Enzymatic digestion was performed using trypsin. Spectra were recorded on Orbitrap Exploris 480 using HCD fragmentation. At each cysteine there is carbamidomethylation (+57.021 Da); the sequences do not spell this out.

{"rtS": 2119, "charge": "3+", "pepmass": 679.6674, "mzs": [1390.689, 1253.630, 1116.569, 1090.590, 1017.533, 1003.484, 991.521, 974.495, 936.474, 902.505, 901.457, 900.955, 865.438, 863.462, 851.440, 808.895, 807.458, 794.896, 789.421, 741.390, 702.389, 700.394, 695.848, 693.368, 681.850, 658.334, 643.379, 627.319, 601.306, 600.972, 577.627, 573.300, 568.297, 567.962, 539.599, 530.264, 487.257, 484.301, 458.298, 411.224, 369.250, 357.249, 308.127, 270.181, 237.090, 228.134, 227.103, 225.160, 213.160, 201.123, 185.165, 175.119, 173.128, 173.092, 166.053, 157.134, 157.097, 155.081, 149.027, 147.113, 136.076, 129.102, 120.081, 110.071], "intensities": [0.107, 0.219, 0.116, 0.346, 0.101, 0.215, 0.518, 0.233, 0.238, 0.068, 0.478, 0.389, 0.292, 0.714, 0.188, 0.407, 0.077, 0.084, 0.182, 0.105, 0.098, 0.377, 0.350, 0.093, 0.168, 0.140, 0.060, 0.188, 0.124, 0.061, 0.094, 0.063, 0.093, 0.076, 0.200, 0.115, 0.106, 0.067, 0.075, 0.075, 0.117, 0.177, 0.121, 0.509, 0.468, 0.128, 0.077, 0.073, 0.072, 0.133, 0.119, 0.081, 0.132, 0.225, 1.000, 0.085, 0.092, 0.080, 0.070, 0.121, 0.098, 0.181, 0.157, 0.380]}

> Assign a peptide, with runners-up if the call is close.
IRSESPAFDLHHPEIAAM[+15.9949], confident

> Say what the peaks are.
immonium H: 110.07
immonium F: 120.08
y1: 166.05
y2-CH4SO: 173.09
y2: 237.09
y3: 308.13
int(PEIA): 411.22
b5: 573.30
b11²⁺: 627.32
precursor-CH4SO³⁺: 658.33
b12²⁺: 695.85
b7: 741.39
b14²⁺: 808.90
b15²⁺: 865.44
b16²⁺: 900.96
b16²⁺ M+1: 901.46
b17²⁺: 936.47
b9: 1003.48
b10: 1116.57
b11: 1253.63
b12: 1390.69

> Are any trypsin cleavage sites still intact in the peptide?
Cleavage was missed after R2, for a total of 1.

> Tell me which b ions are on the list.
b5, b7, b9, b10, b11, b12, b14, b15, b16 and b17.

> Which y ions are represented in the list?
y1, y2 and y3.

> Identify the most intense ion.
Peak at m/z 166.053, assigned y1: the last residue (M), charge 1+.